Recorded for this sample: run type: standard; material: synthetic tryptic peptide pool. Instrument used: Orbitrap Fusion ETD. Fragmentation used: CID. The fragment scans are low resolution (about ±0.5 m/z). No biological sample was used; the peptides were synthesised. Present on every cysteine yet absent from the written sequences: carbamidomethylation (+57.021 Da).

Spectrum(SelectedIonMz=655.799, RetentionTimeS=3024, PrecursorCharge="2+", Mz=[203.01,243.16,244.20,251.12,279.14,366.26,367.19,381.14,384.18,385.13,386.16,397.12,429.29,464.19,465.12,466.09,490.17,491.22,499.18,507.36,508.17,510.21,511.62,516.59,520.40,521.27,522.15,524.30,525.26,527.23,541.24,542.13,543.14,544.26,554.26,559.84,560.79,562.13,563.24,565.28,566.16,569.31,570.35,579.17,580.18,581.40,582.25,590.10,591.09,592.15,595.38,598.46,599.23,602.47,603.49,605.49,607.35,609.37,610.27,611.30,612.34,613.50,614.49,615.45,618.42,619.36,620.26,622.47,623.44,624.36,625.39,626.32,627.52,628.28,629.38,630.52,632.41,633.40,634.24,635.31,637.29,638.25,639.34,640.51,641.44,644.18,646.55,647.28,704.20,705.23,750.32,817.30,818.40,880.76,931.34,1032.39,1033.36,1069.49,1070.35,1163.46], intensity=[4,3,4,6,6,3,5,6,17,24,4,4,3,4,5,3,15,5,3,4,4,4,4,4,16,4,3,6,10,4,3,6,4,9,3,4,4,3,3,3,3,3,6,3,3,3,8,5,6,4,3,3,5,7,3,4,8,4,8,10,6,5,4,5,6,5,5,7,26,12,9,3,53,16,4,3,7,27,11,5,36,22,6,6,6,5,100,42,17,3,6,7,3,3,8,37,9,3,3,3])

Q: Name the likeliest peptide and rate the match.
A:
* FMTNLCYSFK 99%

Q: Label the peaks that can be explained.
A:
251.12: a2
279.14: b2
381.14: y3
544.26: y4
607.35: b5
646.55: precursor-H2O(2+)
704.20: y5
705.23: y5 iso1
817.30: y6
818.40: y6 iso1
931.34: y7
1032.39: y8
1033.36: y8 iso1
1163.46: y9

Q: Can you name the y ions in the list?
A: y3, y4, y5, y6, y7, y8 and y9.

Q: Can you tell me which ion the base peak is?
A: Ion precursor-H2O(2+) is the peak at m/z 646.55: the whole peptide after loss of water.

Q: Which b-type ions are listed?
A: b2 and b5.

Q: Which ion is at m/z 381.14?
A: The peak at m/z 381.14 is y3: the last 3 residues (SFK), charge 1+.